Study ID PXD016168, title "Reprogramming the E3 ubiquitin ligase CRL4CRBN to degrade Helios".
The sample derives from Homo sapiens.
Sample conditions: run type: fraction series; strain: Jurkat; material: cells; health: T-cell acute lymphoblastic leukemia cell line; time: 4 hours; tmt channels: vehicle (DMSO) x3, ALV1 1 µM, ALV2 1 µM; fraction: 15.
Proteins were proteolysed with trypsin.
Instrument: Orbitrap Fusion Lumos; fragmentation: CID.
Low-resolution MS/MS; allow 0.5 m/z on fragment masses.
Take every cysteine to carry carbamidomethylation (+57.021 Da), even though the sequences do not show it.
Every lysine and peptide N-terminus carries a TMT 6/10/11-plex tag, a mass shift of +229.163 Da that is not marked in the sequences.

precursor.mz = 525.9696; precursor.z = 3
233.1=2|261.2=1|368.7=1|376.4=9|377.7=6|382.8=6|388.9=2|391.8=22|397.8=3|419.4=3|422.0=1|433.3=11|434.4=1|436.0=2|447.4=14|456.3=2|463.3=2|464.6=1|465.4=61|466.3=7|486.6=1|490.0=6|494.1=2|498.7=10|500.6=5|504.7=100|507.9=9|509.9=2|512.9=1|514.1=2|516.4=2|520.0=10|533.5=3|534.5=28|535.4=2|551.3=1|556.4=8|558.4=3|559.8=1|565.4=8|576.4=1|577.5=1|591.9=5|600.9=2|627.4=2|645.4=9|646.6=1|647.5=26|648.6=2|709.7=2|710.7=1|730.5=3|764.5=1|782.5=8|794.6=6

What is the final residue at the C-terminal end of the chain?
Lysine (K)

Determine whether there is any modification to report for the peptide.
Yes. Reportable: oxidation on M6.

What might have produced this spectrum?
1. QSLSHM(ox)LSAK | 0.99

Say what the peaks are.
- y1+, 376.4
- b5-H2O++, 382.8
- b5++, 391.8
- y5++, 397.8
- y2+, 447.4
- b6-H2O++, 456.3
- b6++, 465.4
- p-H2O+++, 520.0
- y3+, 534.5
- y3+ iso1, 535.4
- b8-H2O++, 556.4
- b3+, 558.4
- b8++, 565.4
- b9-H2O++, 591.9
- b4+, 645.4
- b4+ iso1, 646.6
- y4+, 647.5
- y4+ iso1, 648.6
- b5+, 782.5
- y5+, 794.6

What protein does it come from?
Coatomer subunit beta (COPB1, P53618), residues 637 to 646.